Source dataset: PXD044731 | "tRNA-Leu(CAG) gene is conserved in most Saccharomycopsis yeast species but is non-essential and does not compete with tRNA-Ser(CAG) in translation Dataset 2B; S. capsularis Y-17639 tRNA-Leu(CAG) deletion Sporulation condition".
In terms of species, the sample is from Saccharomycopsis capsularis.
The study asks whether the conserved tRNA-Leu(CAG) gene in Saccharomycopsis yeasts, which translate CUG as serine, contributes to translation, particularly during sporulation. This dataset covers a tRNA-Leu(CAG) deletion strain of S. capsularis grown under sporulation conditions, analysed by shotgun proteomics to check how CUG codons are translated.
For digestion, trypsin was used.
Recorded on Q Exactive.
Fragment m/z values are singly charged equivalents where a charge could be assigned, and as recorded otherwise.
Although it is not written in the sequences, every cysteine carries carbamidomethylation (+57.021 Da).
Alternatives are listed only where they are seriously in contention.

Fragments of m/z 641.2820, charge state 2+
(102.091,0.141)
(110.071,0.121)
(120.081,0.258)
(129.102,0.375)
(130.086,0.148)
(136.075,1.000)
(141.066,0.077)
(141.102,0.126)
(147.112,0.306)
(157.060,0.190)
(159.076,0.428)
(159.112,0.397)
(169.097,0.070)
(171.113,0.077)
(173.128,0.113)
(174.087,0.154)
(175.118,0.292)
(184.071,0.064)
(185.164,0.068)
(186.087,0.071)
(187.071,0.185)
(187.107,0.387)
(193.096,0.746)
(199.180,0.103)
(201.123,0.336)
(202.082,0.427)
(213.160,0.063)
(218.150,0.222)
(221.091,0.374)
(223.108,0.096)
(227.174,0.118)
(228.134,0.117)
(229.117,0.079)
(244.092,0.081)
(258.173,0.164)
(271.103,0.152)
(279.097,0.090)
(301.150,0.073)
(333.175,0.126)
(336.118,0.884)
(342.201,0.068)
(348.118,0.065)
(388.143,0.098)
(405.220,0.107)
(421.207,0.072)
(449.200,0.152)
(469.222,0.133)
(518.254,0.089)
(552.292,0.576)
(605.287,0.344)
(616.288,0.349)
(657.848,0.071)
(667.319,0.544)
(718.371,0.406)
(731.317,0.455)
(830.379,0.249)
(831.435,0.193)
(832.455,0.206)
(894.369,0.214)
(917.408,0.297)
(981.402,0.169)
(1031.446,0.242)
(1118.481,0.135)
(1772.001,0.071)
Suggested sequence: VSNSYDFFM[Oxidation]R
Confidence: 0.99
PTMs: oxidation on M9
Elemental formula: C57H80N14O18S
Calculated monoisotopic mass: 1280.5496 Da
Error: -0.1 ppm
Cleavages seen: 7 of 9
From protein: aspartate--tRNA ligase (DASC09_031610, A0AAV5QMP2)
Order taken from the database: V1-S2, F8-M9
Fragment assignments: 175.118 = y1 | 469.222 = y3 | 616.288 = y4 | 731.317 = y5 | 894.369 = y6 | 981.402 = y7 | 187.107 = b2 | 301.150 = b3 | 405.220 = y3-CH4SO | 552.292 = y4-CH4SO | 667.319 = y5-CH4SO | 830.379 = y6-CH4SO | 917.408 = y7-CH4SO | 1118.481 = y9-CH4SO | 169.097 = b2-H2O | 159.112 = a2 | 120.081 = imm(F) | 136.075 = imm(Y)